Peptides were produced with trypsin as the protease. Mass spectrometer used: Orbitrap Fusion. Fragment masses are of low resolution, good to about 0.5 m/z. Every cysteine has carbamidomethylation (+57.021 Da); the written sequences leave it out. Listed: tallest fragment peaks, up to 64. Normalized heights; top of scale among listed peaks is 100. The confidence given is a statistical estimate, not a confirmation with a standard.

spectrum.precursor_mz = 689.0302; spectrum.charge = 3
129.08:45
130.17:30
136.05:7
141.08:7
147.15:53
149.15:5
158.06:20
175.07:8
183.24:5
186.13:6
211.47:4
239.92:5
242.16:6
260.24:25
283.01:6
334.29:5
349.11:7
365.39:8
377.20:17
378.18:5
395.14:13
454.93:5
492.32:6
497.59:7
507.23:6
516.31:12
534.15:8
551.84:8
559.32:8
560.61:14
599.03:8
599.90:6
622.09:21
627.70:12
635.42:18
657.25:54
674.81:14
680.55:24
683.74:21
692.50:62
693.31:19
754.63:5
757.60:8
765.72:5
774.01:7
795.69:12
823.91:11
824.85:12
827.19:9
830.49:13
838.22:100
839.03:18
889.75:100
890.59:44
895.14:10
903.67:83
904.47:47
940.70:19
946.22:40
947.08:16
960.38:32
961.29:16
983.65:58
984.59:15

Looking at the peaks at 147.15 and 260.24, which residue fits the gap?
The step is 113.09; leucine or isoleucine (L/I) has residue mass 113.08 and matches it.

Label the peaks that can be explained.
- y1 +K, 147.15
- y2 +L, 260.24
- y17++, 940.70
- y17+++, 627.70
- b2 +NA, 186.13
- b3 +P, 283.01
- b13++, 692.50
- b14++ +Y, 774.01
- b16++ +AG, 838.22
- b16+++, 559.32
- b17++ +M, 903.67
- b18++ +L, 960.38
- y1-H2O, 129.08
- y2-H2O, 242.16
- a2, 158.06
- Imm-Y, 136.05

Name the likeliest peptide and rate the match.
* NAPLTRPRPGHADYAGMLK 99%

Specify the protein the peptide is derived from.
Chorismate synthase (aroC, A0QWQ9), residues 104 to 122.

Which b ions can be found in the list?
b2, b3, b13, b14, b16, b17 and b18.

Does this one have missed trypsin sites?
No missed cleavages.